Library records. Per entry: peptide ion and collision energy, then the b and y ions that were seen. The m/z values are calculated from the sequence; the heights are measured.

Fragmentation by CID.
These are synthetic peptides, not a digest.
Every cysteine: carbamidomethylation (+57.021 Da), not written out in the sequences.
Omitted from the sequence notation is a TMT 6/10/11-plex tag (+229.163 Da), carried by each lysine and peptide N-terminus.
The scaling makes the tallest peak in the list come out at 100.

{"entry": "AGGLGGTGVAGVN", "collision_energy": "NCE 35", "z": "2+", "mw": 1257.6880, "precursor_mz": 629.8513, "peak_list": [[289.151, 18.2, "y3"], [360.188, 45.4, "y4"], [516.278, 18.2, "y6"], [528.334, 36.4, "b4"], [731.368, 18.2, "y9"], [743.425, 18.2, "b7"], [800.446, 9.1, "b8"], [899.515, 100.0, "b9"], [901.474, 18.2, "y11"], [970.552, 72.8, "b10"], [1027.573, 81.9, "b11"], [1126.642, 18.2, "b12"]]}

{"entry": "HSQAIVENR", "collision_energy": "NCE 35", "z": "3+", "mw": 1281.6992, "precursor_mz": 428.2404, "peak_list": [[175.119, 3.0, "y1"], [184.118, 2.0, "b1++"], [227.634, 6.0, "b2++"], [259.140, 6.0, "y4++"], [289.162, 18.0, "y2"], [291.664, 40.0, "b3++"], [315.682, 8.0, "y5++"], [327.182, 90.0, "b4++"], [351.201, 18.0, "y6++"], [367.229, 20.0, "b1"], [383.724, 51.0, "b5++"], [415.230, 2.0, "y7++"], [418.204, 31.0, "y3"], [433.258, 4.0, "b6++"], [454.261, 7.0, "b2"], [458.746, 3.0, "y8++"], [497.780, 15.0, "b7++"], [517.273, 100.0, "y4"], [554.801, 2.0, "b8++"], [582.320, 7.0, "b3"], [630.357, 31.0, "y5"], [653.357, 26.0, "b4"], [701.394, 29.0, "y6"], [766.441, 6.0, "b5"]]}

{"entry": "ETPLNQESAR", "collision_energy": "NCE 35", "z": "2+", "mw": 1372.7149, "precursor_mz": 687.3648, "peak_list": [[246.156, 2.0, "y2"], [333.188, 36.0, "y3"], [359.213, 62.0, "b1"], [457.738, 2.0, "y8++"], [460.260, 71.0, "b2"], [462.231, 7.0, "y4"], [508.262, 3.0, "y9++"], [557.313, 8.0, "b3"], [590.289, 10.0, "y5"], [670.397, 52.0, "b4"], [704.332, 11.0, "y6"], [784.440, 25.0, "b5"], [817.416, 5.0, "y7"], [912.499, 18.0, "b6"], [914.469, 100.0, "y8"], [1015.517, 55.0, "y9"], [1041.541, 46.0, "b7"], [1128.573, 12.0, "b8"], [1199.611, 19.0, "b9"]]}

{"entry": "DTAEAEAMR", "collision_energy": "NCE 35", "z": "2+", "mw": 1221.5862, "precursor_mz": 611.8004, "peak_list": [[175.119, 14.0, "y1"], [289.142, 10.0, "y5++"], [306.159, 3.0, "y2"], [345.197, 34.0, "b1"], [377.197, 57.0, "y3"], [389.182, 1.0, "y7++"], [439.705, 3.0, "y8++"], [446.245, 15.0, "b2"], [506.239, 12.0, "y4"], [517.282, 25.0, "b3"], [577.276, 74.0, "y5"], [646.325, 80.0, "b4"], [706.319, 18.0, "y6"], [717.362, 56.0, "b5"], [777.356, 20.0, "y7"], [846.404, 100.0, "b6"], [878.404, 57.0, "y8"], [917.441, 68.0, "b7"], [1048.482, 30.0, "b8"]]}

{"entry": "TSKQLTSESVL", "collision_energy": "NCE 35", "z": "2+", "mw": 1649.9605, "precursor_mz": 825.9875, "peak_list": [[331.218, 2.0, "b1"], [418.250, 1.0, "b2"], [508.829, 6.0, "b5++"], [534.277, 15.0, "y5"], [559.353, 15.0, "b6++"], [602.869, 11.0, "b7++"], [617.366, 1.0, "y9++"], [635.325, 1.0, "y6"], [660.882, 1.0, "y10++"], [667.390, 46.0, "b8++"], [710.906, 100.0, "b9++"], [748.409, 3.0, "y7"], [760.440, 48.0, "b10++"], [775.508, 5.0, "b3"], [903.566, 3.0, "b4"], [1016.650, 4.0, "b5"], [1117.698, 3.0, "b6"], [1204.730, 1.0, "b7"], [1320.757, 3.0, "y10"], [1333.773, 1.0, "b8"], [1420.805, 1.0, "b9"]]}